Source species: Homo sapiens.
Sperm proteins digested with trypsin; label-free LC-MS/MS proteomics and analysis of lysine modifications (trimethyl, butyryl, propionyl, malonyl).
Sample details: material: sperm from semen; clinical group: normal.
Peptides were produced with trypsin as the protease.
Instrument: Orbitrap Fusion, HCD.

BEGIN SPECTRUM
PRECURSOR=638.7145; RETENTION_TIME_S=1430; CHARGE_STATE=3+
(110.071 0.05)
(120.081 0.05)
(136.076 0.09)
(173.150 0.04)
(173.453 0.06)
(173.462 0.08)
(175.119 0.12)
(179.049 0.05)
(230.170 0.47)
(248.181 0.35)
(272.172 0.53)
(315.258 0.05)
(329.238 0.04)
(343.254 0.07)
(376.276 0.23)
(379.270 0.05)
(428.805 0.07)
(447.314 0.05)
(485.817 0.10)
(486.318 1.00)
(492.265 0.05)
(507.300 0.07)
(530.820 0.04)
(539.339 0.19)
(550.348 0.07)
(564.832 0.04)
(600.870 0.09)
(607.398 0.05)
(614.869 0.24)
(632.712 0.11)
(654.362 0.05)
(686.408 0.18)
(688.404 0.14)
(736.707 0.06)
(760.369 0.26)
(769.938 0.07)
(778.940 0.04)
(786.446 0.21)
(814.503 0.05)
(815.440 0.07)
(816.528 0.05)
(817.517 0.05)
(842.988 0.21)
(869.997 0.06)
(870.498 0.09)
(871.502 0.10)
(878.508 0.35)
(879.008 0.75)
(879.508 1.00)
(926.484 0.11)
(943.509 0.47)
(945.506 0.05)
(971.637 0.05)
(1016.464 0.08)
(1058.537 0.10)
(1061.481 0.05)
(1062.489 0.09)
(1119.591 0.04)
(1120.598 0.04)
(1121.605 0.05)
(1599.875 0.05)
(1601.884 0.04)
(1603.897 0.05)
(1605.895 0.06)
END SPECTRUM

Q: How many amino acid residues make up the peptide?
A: It has 10 residues.

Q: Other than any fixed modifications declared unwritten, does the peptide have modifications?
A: Yes, this peptide carries a TMT 6/10/11-plex tag on the N-terminus, a TMT 6/10/11-plex tag on K3 and a TMT 6/10/11-plex tag on K10.

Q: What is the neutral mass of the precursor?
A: Mass (neutral) 1913.122 Da, computed as (m/z − 1.00728) × 3.

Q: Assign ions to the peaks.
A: 376.28 (y1 +K(tmt)) | 539.34 (y2 +Y) | 686.41 (y3 +F) | 943.51 (y5 +QE) | 1058.54 (y6 +D) | 786.45 (y9^2 +GK(tmt)V) | 343.25 (b1 +(tmt)-L) | 379.27 (b3^2 +GK(tmt)) | 428.81 (b4^2 +V) | 971.64 (b5 +D) | 486.32 (b5^2) | 550.35 (b6^2 +Q) | 614.87 (b7^2 +E) | 688.40 (b8^2 +F) | 769.94 (b9^2 +Y) | 926.48 (y5-17) | 315.26 (a1) | 632.71 (precursor-18^3) | 120.08 (imm(F)) | 136.08 (imm(Y)) | 230.17 (intact tag)

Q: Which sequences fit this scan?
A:
  (tmt)-LGK(tmt)VDQEFYK(tmt) | 99%

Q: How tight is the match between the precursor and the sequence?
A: The mass error is -0.7 ppm, as the calculated m/z is 638.7150.

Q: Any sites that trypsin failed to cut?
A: Missed sites: 1, after K3.

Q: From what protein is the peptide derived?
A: EF-hand domain-containing family member C2 (EFHC2, Q5JST6), residues 325 to 334.